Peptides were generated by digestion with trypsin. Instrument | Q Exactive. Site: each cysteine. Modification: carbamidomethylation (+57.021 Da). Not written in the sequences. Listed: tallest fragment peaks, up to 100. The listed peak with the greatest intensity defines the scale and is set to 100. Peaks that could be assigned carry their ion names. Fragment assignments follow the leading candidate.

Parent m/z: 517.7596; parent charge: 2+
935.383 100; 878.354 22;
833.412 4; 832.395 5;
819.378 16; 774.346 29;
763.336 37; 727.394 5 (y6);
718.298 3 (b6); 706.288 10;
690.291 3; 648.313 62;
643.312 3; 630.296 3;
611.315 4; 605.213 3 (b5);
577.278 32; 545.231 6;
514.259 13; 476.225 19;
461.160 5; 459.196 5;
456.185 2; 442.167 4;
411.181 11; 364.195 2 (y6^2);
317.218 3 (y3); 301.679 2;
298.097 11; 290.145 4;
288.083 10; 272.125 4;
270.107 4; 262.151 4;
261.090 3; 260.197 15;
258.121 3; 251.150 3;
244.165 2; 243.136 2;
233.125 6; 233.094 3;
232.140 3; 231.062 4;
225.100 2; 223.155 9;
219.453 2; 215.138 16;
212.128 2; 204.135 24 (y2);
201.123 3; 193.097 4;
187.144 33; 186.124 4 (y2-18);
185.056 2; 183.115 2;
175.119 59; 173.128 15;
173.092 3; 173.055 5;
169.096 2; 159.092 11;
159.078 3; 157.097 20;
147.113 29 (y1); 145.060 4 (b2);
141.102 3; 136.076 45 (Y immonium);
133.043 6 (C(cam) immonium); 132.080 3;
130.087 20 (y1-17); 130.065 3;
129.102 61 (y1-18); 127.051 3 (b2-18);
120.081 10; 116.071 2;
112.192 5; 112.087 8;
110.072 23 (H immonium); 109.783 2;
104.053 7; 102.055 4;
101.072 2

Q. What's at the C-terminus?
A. Lysine (K)

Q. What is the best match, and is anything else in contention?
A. SGYCHIIGK
Assignment confidence: 99%
Competing matches: none
Apparently also in the isolation window: VGDDATWDR/2 at m/z 517.73, with b2 157.097, y1 175.119, b3 272.125, y2 290.145, y3 476.225, y5 648.313, y6 763.336, y8 935.383